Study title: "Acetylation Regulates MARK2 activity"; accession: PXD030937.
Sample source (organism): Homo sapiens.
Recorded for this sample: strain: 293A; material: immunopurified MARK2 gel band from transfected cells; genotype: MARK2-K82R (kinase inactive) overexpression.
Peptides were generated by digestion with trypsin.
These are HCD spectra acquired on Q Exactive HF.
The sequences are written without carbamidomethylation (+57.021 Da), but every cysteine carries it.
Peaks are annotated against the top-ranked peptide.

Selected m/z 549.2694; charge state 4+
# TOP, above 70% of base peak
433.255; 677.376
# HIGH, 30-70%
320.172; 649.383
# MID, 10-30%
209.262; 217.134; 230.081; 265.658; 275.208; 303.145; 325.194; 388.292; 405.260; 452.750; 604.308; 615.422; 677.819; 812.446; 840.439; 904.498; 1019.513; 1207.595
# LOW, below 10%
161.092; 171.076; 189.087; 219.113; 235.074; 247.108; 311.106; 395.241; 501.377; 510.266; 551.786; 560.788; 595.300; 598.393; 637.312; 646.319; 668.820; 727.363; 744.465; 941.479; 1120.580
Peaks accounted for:
275.208	y2
388.292	y3
501.377	y4
615.422	y5
744.465	y6
904.498	y7
452.750	y7 2+
1019.513	y8
510.266	y8 2+
1120.580	y9
560.788	y9 2+
1207.595	y10
604.308	y10 2+
677.819	y11 2+
320.172	b2
433.255	b3
217.134	b3 2+
265.658	b4 2+
677.376	b5
840.439	b6
598.393	y5-NH3
551.786	y9-H2O 2+
595.300	y10-H2O 2+
668.820	y11-H2O 2+
303.145	b2-NH3
405.260	a3
649.383	a5
812.446	a6
161.092	internal ST-CO
171.076	internal ST-H2O
189.087	internal ST
235.074	internal M(ox)S
311.106	internal YM(ox)
Interpretation: YRIPFYM(ox)STDCENLLKK
ID confidence: 90%
Formula: C98H152N24O29S2
Error: -5.2 ppm
Matched intensity: 87%
Bonds covered: 14 of 16
Observed mass: 2193.048 Da
Order taken from the database: Y1-R2